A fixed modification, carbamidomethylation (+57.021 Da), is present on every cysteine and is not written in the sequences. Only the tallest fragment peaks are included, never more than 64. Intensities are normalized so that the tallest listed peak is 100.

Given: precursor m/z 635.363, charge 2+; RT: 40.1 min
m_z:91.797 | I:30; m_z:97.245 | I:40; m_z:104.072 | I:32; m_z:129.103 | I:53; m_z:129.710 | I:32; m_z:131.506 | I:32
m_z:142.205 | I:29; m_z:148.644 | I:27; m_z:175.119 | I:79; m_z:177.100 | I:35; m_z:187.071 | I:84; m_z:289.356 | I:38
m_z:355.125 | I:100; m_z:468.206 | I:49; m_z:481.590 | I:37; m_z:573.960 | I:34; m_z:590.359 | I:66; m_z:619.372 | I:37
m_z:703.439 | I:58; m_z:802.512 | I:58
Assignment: [-17.0265]-QGGELVITSVKR (prob. 90%)
Calculated mass: 1268.7089 Da
Explained intensity: 52%
Cleavages seen: 5 of 11
Order not shown by the fragments: Q1-E4, T8-K11
Marked peaks:
ion	m/z
y1	175.119
internal-GE	187.071
b4	355.125
b5	468.206
y5	590.359
y6	703.439
y7	802.512

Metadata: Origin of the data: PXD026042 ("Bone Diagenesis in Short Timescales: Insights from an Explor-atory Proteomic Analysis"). In terms of species, the sample is from Rattus rattus. Exploratory bottom-up proteomics of rat limb bones to see how post-mortem conditions affect bone protein decay over short forensic timescales. Whole carcasses and excised fleshed limbs were exposed on a plastic surface, and defleshed bones were buried in soil. Samples were retrieved at intervals over 28 weeks, with 0-week controls. Sample conditions: material: limb bone; extract: acid-insoluble guanidine hydrochloride extract. For digestion, trypsin was used. The instrument used was Q Exactive HF.